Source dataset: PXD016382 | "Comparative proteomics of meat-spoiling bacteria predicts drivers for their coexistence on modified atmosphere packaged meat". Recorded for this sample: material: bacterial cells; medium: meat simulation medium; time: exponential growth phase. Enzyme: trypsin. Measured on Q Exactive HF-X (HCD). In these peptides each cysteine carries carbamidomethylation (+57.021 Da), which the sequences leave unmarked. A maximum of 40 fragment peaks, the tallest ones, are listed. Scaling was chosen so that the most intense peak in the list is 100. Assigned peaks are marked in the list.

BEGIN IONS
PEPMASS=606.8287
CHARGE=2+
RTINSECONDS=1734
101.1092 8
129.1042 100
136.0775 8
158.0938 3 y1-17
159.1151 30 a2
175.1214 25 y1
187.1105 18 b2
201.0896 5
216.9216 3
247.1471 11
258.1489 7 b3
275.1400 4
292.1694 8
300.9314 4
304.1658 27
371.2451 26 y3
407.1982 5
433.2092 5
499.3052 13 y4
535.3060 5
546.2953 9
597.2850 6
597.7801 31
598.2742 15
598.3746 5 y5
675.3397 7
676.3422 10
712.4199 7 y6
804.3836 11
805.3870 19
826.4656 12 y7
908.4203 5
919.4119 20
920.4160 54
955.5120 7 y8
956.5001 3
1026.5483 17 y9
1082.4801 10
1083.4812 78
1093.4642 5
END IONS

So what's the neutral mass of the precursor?
1211.643 Da, from (m/z − 1.00728) × 2.

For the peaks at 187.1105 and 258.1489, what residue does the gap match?
The distance between the peaks is 71.0384, which fits the residue mass of alanine (A), 71.0371.

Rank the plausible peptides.
SVAENNVQPVR
Match probability: 99%

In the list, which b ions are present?
b2 and b3.

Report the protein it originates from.
Hydrolase (CNY62_09670, A0A291KI02, Brochothrix thermosphacta), residues 239 to 249 (other genes whose proteins hold it: 1).

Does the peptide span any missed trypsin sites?
No site was missed.